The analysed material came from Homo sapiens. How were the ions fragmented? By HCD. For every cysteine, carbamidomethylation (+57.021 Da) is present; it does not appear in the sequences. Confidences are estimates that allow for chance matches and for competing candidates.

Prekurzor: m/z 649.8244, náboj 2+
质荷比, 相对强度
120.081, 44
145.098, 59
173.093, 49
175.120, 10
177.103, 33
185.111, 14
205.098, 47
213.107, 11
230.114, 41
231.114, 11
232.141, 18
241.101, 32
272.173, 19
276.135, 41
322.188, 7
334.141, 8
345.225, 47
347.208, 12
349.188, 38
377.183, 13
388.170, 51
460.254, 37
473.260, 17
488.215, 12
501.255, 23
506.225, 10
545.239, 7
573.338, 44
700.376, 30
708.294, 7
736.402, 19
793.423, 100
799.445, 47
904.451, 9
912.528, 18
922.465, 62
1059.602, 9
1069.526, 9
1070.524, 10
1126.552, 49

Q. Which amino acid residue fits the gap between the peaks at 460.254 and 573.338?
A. Between the peaks lies a gap of 113.084, matching leucine or isoleucine (L/I), for which the residue mass is 113.084.

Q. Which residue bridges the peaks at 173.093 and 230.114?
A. The gap is 57.021, which matches glycine (G), residue mass 57.021.

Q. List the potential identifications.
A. {"TAGFEGYIDLGR": "near certain"}

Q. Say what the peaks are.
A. 120.081 immonium F; 145.098 a2; 173.093 b2; 175.120 y1; 177.103 internal GF-CO; 205.098 internal GF; 230.114 b3; 232.141 y2; 276.135 internal AGF; 334.141 internal GFE; 345.225 y3; 349.188 a4; 377.183 b4; 460.254 y4; 488.215 b5-H2O; 506.225 b5; 545.239 b6-H2O; 573.338 y5; 708.294 b7-H2O; 736.402 y6; 793.423 y7; 904.451 y8-H2O; 922.465 y8; 1069.526 y9; 1070.524 y9 iso1; 1126.552 y10

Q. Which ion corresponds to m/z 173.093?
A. The ion at m/z 173.093 is b2, corresponding to the first 2 residues (TA), charge 1+.

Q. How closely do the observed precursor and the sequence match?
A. Theory gives m/z 649.8224; the error is then +3.1 ppm.

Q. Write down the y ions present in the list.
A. y1, y2, y3, y4, y5, y6, y7, y8, y9 and y10.